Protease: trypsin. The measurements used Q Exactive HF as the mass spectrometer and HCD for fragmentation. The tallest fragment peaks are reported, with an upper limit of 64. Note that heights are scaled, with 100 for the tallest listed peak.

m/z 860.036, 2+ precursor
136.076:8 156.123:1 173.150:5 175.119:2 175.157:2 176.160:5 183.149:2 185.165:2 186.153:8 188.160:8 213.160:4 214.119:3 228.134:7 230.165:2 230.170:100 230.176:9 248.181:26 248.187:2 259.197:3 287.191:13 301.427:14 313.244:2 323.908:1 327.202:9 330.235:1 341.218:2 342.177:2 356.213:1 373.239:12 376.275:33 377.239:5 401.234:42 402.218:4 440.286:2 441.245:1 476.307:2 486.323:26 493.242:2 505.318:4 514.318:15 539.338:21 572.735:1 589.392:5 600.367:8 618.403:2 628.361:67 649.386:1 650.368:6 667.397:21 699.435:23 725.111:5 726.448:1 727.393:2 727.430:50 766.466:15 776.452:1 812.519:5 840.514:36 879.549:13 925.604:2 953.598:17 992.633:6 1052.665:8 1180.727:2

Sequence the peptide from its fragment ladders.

Charge 2+ and m/z 860.036 put the neutral mass of the precursor at 1718.057 Da.

y ions: C-terminus first, starting mass water plus a proton (19.018):
y1 376.275: +357.257 = K(+229.16)
y2 539.338: +163.063 = Y
y3 667.397: +128.059 = Q
y4 766.466: +99.069 = V
y5 879.549: +113.083 = L/I
y6 992.633: +113.084 = L/I
Remaining mass between the last y ion and MH+: 726.43 = a gap that this step does not resolve

The b series goes from the N-terminus, and its starting value is a proton (1.007):
b1 287.191: +286.184 = G with the terminal +229.16
b2 401.234: +114.043 = N
b3 514.318: +113.084 = L/I
b4 628.361: +114.043 = N
b5 727.430: +99.069 = V
b6 840.514: +113.084 = L/I
b7 953.598: +113.084 = L/I
b8 1052.665: +99.067 = V
b9 1180.727: +128.062 = Q
What remains between the final b ion and the whole peptide (MH+, less water)? 520.33 = a mass that would fit K(+229.16) + Y

So the match is (tmt)-GNINVILVQYK(tmt), and its mass works out to 1718.050 Da. The masses do not tell L from I, so that choice is not read from the ladders.

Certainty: confident, 99%
Assigned peaks:
- 136.076: imm. Y
- 185.165: internal-VI-CO
- 213.160: internal-VI
- 214.119: internal-NV
- 228.134: internal-NI
- 230.170: cleaved tag
- 259.197: a1
- 287.191: b1
- 327.202: internal-INV
- 341.218: internal-LVQ
- 342.177: internal-NIN
- 373.239: a2
- 376.275: y1
- 401.234: b2
- 440.286: internal-INVI
- 441.245: internal-NINV
- 486.323: a3
- 514.318: b3
- 539.338: y2
- 600.367: a4
- 628.361: b4
- 649.386: y3-H2O
- 650.368: y3-NH3
- 667.397: y3
- 699.435: a5
- 727.430: b5
- 766.466: y4
- 812.519: a6
- 840.514: b6
- 879.549: y5
- 925.604: a7
- 953.598: b7
- 992.633: y6
- 1052.665: b8
- 1180.727: b9